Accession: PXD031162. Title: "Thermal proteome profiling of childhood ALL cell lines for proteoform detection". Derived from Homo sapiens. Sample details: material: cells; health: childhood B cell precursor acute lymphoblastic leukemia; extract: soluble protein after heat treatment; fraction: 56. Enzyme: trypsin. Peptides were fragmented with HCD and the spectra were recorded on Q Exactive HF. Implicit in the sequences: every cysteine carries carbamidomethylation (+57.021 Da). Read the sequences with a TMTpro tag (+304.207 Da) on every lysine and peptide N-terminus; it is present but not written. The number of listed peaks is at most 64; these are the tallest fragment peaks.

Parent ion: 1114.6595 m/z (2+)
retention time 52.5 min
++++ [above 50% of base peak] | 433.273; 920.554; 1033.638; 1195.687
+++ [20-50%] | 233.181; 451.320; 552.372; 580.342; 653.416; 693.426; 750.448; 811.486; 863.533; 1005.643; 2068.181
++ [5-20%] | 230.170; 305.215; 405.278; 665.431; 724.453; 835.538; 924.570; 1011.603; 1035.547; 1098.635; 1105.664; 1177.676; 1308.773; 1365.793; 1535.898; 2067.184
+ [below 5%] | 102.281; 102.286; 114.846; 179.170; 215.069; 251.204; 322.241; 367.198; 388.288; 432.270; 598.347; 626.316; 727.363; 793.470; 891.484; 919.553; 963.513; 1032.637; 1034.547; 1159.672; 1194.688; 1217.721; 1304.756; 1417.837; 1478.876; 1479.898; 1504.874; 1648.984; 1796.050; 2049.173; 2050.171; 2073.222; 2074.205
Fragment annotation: y1 +K at 451.320 | y2 +T at 552.372 | y3 +T at 653.416 | y4 +A at 724.453 | y5 +S at 811.486 | y6 +L at 924.570 | y7 +S at 1011.603 | y8 +S at 1098.635 | y9 +P at 1195.687 | y9(2+) at 598.347 | y10 +I at 1308.773 | y11 +G at 1365.793 | y12 +L at 1478.876 | y13 +G at 1535.898 | y14 +L at 1648.984 | y15 +F at 1796.050 | b1 +Q at 433.273 | b2 +F at 580.342 | b3 +L at 693.426 | b4 +G at 750.448 | b5 +L at 863.533 | b6 +G at 920.554 | b7 +I at 1033.638 | b9 +PS at 1217.721 | b10 +S at 1304.756 | b11 +L at 1417.837 | b12 +S at 1504.874 | y5-18 at 793.470 | y9-18 at 1177.676 | a1 at 405.278 | a3 at 665.431 | a5 at 835.538 | a7 at 1005.643 | prec-18(2+) at 1105.664 | tag ion at 305.215
Peptide candidates:
1. QFLGLGIPSSLSATTK [0.99]
Mods: only the fixed ones | Elemental formula: C89[13C]14H172N20[15N]4O29 | Theoretical neutral mass: 2227.3073 Da | Matched intensity: 84% | Backbone bonds with an ion: 15 of 15 | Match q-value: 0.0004 | Source protein: WD repeat- and FYVE domain-containing protein 4 (WDFY4, Q6ZS81) | Taxon: Homo sapiens | Order taken from the database: none